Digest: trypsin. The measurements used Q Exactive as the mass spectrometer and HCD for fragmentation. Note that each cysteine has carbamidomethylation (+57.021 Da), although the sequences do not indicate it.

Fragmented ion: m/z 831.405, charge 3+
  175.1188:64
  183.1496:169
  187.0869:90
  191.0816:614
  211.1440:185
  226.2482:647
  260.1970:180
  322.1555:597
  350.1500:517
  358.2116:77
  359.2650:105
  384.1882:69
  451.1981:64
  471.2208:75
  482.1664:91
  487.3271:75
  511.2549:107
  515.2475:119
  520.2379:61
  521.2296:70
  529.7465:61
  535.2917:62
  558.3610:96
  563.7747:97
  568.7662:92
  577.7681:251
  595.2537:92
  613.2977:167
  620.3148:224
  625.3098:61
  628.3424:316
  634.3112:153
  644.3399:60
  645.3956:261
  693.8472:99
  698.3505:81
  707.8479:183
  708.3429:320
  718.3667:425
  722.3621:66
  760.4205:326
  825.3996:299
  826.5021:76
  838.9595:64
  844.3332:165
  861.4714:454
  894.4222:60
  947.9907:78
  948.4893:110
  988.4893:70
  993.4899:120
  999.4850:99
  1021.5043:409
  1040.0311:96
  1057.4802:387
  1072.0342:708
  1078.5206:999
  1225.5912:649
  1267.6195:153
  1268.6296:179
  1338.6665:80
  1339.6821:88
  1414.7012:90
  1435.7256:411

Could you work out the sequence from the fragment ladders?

The neutral mass of the precursor (m/z 831.405, 3+) is 2491.193 Da.

Start at 19.018 (water plus a proton) and follow the y series from the C-terminus:
y2 260.1970: +241.1792 = a mass that would fit K + L/I
y3 359.2650: +99.0680 = V
y4 487.3271: +128.0621 = Q
y5 558.3610: +71.0339 = A
y6 645.3956: +87.0346 = S
y7 760.4205: +115.0249 = D
y8 861.4714: +101.0509 = T
y9 1021.5043: +160.0329 = C(+57.02)
y10 1078.5206: +57.0163 = G
y11 1225.5912: +147.0706 = F
y12 1338.6665: +113.0753 = L/I
y13 1435.7256: +97.0591 = P
Between the last y ion and the whole peptide (MH+): 1056.47 = residues left unassigned

With a proton (1.007) as the starting point, the b ladder from the N-terminus reads:
b2 350.1500: +349.1427 = a mass that would fit W + Y
b3 451.1981: +101.0481 = T
b ion 1057.4802: +606.2821 = residues left unassigned
b ion 1267.6195: +210.1393 = a mass that would fit L/I + P
b ion 1414.7012: +147.0817 = F

Combined: (349.1427 Da)T(606.2821 Da)PLFGCTDSAQV(241.1792 Da). These steps give only the mass of each gap. Any L could be I.

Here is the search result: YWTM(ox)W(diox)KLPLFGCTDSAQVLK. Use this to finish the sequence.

349.1427 Da is YW, whose residues add up to 349.143.
606.2821 Da is M(ox)W(diox)KL, whose residues add up to 606.284.
241.1792 Da is LK, whose residues add up to 241.179.
Whole peptide: calculated 2491.192 Da, measured 2491.193.

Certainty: 0.90
Annotated peaks:
  260.1970 y2
  359.2650 y3
  487.3271 y4
  558.3610 y5
  645.3956 y6
  760.4205 y7
  861.4714 y8
  1021.5043 y9
  511.2549 y9++
  1078.5206 y10
  1225.5912 y11
  613.2977 y11++
  1338.6665 y12
  1435.7256 y13
  718.3667 y13++
  838.9595 y15++
  947.9907 y16++
  1072.0342 y18++
  350.1500 b2
  451.1981 b3
  1057.4802 b7
  577.7681 b8++
  1267.6195 b9
  634.3112 b9++
  1414.7012 b10
  707.8479 b10++
  1040.0311 y18-CH4SO++
  993.4899 b7-CH4SO
  520.2379 b7-H2O++
  568.7662 b8-H2O++
  625.3098 b9-H2O++
  322.1555 a2
  825.3996 parent-H2O+++
  183.1496 internal LP-CO
  211.1440 internal LP
  358.2116 internal PLF
  595.2537 internal TM(ox)W(diox)K
  948.4893 y16++ isotope
  1268.6296 b9 isotope